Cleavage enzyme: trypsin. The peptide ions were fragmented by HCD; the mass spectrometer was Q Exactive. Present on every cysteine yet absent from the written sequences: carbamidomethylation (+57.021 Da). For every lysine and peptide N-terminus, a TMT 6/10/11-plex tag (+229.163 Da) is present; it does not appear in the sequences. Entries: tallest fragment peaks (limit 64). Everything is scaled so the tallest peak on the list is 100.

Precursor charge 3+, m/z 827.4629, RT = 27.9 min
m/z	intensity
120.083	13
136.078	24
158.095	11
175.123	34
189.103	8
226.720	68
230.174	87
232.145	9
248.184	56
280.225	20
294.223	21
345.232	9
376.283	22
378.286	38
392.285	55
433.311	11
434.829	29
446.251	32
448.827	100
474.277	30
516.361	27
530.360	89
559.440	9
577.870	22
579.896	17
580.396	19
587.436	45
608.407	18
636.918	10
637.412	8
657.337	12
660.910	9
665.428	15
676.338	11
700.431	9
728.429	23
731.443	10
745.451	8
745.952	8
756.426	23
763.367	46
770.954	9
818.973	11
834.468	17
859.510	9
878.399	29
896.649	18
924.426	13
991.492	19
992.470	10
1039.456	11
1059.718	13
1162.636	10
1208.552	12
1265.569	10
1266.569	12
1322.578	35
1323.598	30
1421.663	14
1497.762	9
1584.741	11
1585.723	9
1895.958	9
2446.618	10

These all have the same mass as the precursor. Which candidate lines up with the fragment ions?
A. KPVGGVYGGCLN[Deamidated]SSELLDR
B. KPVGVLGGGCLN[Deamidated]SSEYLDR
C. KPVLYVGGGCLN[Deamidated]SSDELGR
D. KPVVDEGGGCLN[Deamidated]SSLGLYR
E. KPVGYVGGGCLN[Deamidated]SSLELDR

Option: C; peptide: KPVLYVGGGCLN[Deamidated]SSDELGR. The b and y ion matches total 5 for A, 4 for B, 26 for C, 4 for D and 5 for E.

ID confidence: confident, 99%
Labelled peaks:
* 448.827 = b4 2+
* 530.360 = b5 2+
* 230.174 = cleaved tag
* 392.285 = b3 2+
* 763.367 = y7
* 587.436 = b1
* 1322.578 = y13
* 175.123 = y1
* 474.277 = y4
* 1323.598 = y13 isotope
* 878.399 = y8
* 136.078 = Imm-Y
* 294.223 = b1 2+
* 991.492 = y9
* 580.396 = b6 2+ isotope
* 608.407 = b7 2+
* 896.649 = b4
* 579.896 = b6 2+
* 665.428 = b9 2+
* 1421.663 = y14
* 1059.718 = b5
* 1266.569 = y12 isotope
* 1208.552 = y11
* 1584.741 = y15
* 676.338 = y6
* 158.095 = y1-NH3
* 636.918 = b8 2+
* 1265.569 = y12
* 232.145 = y2
* 859.510 = b12 2+
* 345.232 = y3
* 1585.723 = y15 isotope
* 559.440 = a1
* 745.952 = b10 2+ isotope
* 637.412 = b8 2+ isotope
* 745.451 = b10 2+